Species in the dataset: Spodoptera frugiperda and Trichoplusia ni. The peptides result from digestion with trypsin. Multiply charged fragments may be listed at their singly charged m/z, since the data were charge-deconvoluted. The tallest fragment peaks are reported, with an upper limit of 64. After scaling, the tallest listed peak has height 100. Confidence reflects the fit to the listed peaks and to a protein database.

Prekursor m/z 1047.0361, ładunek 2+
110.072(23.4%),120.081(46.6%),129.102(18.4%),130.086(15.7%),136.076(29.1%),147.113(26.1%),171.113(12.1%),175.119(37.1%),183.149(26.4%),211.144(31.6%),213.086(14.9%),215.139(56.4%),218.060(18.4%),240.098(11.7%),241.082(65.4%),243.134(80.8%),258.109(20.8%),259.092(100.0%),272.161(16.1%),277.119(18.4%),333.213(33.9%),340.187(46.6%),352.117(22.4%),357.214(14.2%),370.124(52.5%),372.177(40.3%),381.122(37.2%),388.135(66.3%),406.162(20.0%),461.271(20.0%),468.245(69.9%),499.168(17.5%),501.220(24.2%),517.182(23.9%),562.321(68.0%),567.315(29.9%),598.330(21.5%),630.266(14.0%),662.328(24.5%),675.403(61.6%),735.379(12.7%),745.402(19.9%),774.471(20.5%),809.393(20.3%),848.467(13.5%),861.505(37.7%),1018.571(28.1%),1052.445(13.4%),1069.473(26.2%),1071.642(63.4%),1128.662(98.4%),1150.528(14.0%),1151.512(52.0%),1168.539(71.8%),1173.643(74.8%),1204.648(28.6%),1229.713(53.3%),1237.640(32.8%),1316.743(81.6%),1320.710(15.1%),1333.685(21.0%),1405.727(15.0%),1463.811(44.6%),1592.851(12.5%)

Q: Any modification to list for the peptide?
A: None.

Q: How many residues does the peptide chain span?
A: It has 19 residues.

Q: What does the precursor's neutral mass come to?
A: 2092.058 Da; that is (m/z − 1.00728) times 2.

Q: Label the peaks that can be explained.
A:
m/z 120.081: imm. F
m/z 129.102: y1-H2O
m/z 130.086: y1-NH3
m/z 147.113: y1
m/z 183.149: PL-CO internal
m/z 211.144: PL internal
m/z 215.139: a2
m/z 241.082: EE-H2O internal
m/z 243.134: b2
m/z 259.092: EE internal
m/z 277.119: EF internal
m/z 333.213: y3
m/z 370.124: EEE-H2O internal
m/z 372.177: b3
m/z 388.135: EEE internal
m/z 406.162: EEF internal
m/z 461.271: y4
m/z 501.220: b4
m/z 517.182: EEEE internal
m/z 562.321: y5
m/z 630.266: b5
m/z 675.403: y6
m/z 774.471: y7
m/z 861.505: y8
m/z 1071.642: y10
m/z 1128.662: y11
m/z 1229.713: y12
m/z 1316.743: y13
m/z 1463.811: y14
m/z 1592.851: y15

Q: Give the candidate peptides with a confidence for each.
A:
1) IEEEEFSTGPLSVLTQSVK - 99%